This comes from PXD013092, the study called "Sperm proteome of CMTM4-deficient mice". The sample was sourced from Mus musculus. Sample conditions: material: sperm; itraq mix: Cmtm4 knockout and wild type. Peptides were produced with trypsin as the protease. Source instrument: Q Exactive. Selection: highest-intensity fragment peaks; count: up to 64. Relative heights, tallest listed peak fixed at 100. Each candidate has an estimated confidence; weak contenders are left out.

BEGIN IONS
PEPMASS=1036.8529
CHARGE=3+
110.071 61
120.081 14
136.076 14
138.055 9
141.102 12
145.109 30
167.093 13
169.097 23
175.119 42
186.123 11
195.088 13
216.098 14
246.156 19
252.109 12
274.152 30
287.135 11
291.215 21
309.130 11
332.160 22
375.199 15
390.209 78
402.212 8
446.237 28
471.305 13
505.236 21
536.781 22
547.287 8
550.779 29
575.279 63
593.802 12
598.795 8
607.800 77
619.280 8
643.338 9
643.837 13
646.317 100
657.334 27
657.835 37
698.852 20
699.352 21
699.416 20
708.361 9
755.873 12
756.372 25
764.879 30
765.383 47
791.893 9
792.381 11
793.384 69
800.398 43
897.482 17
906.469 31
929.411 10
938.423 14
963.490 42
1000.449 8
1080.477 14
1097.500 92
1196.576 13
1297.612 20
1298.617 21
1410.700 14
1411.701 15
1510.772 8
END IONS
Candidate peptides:
- (+144.10)-ETAEAFLGHNVTNAVITVPAYFNDSQR - firm
PTMs: an iTRAQ 4-plex tag on the N-terminus; Elemental formula: C135[13C]3H210N37[15N]O44; Matched intensity: 87%; Cleavages seen: 23 of 26; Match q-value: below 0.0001; Stretches of unproven order: T12-N13, Y21-F22, S25-Q26
What each peak is:
110.071  immonium H
120.081  immonium F
136.076  immonium Y
141.102  internal PA-CO
145.109  tag ion
167.093  internal GH-CO
169.097  internal PA
175.119  y1
195.088  internal GH
216.098  internal TN
246.156  a1
252.109  internal HN
274.152  b1
287.135  internal TNA
309.130  internal GHN
332.160  internal PAY
375.199  b2
390.209  y3
446.237  b3
505.236  y4
547.287  a4
550.779  b9++
575.279  b4
607.800  b10++
619.280  y5
646.317  b5
657.334  b11++
657.835  b11++ isotope
698.852  b12-H2O++
699.352  b12-H2O++ isotope
755.873  b13-H2O++
756.372  b13-NH3++
764.879  b13++
765.383  b13++ isotope
793.384  b6
800.398  b14++
906.469  b7
929.411  y7
963.490  b8
1000.449  y8
1080.477  y9-NH3
1097.500  y9
1196.576  y10
1297.612  y11
1298.617  y11 isotope
1410.700  y12
1411.701  y12 isotope